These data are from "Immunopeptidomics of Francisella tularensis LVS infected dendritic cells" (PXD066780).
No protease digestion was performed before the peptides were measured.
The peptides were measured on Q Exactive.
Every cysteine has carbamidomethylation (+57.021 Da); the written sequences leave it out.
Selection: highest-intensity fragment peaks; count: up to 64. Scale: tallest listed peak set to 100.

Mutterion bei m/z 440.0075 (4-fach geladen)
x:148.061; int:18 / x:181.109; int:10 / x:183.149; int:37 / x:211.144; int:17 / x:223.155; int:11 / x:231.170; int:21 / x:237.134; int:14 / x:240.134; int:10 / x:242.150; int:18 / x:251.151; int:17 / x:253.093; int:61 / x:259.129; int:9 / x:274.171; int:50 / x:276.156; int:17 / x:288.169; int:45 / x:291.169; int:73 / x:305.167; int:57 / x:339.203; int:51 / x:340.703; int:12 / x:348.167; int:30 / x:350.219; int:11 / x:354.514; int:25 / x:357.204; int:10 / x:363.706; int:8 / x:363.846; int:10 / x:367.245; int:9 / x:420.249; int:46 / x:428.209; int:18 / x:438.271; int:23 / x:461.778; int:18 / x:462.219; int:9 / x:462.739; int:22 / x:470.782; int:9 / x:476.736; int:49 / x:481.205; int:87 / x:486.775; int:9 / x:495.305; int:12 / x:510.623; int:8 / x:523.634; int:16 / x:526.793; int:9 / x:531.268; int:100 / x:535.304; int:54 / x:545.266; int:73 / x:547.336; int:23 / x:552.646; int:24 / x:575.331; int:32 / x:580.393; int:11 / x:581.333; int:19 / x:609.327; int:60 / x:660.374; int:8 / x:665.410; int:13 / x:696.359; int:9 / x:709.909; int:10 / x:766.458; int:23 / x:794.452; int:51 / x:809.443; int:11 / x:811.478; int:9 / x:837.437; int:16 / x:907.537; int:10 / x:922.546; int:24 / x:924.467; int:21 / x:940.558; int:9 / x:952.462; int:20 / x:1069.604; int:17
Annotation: [(148.061, "y1 +E"), (276.156, "y2 +K"), (462.219, "y4 +GE"), (486.775, "y8(2+)"), (1069.604, "y9 +P"), (535.304, "y9(2+)"), (357.204, "y9(3+)"), (660.374, "y11(2+) +HL"), (709.909, "y12(2+) +V"), (211.144, "b2 +PL"), (339.203, "b3 +Q"), (438.271, "b4 +V"), (575.331, "b5 +H"), (288.169, "b5(2+)"), (259.129, "y2-17"), (526.793, "y9-17(2+)"), (183.149, "a2"), (547.336, "a5"), (350.219, "internal VHL"), (367.245, "internal PLR"), (495.305, "internal PLRQ"), (665.410, "internal PLRQIG")]
Best hit: PLQVHLPLRQIGEKE [secure]
Elemental formula: C79H133N23O22
Calculated mass: 1755.9996 Da
Precursor error: +0.8 ppm
Share of listed intensity explained: 27%
Cleavages seen: 9 of 14
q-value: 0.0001
Taxon: Mus musculus